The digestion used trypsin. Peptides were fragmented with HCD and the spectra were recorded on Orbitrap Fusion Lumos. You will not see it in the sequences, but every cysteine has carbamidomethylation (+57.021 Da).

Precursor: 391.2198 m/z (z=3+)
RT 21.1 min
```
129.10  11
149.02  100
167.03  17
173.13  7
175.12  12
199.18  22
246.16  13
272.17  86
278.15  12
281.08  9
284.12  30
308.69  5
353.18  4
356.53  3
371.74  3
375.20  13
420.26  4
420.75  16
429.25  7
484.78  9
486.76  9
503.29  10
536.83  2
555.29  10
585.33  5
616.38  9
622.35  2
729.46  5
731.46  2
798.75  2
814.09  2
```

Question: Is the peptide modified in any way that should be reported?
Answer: None.

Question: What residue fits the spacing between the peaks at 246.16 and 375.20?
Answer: For a gap of 129.04, the match is glutamate (E), with residue mass 129.04.

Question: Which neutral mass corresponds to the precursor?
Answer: A neutral mass of 1170.638 Da follows from (m/z − 1.00728) × 3.

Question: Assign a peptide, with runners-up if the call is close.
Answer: NAEQLLKEAR
ID confidence: 99%

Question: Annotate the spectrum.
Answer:
  175.12 y1
  246.16 y2
  375.20 y3
  503.29 y4
  616.38 y5
  308.69 y5(2+)
  729.46 y6
  420.26 y7-H2O(2+)
  420.75 y7-NH3(2+)
  484.78 y8-H2O(2+)

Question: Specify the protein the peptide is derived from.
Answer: UspA domain protein (MSMEI_3854, I7G3Z3), residues 69 to 78; the same sequence is also encoded elsewhere (other genes: 1).

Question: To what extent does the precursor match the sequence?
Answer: The computed m/z is 391.2192; the error is therefore +1.6 ppm.

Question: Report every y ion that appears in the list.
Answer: y1, y2, y3, y4, y5 and y6.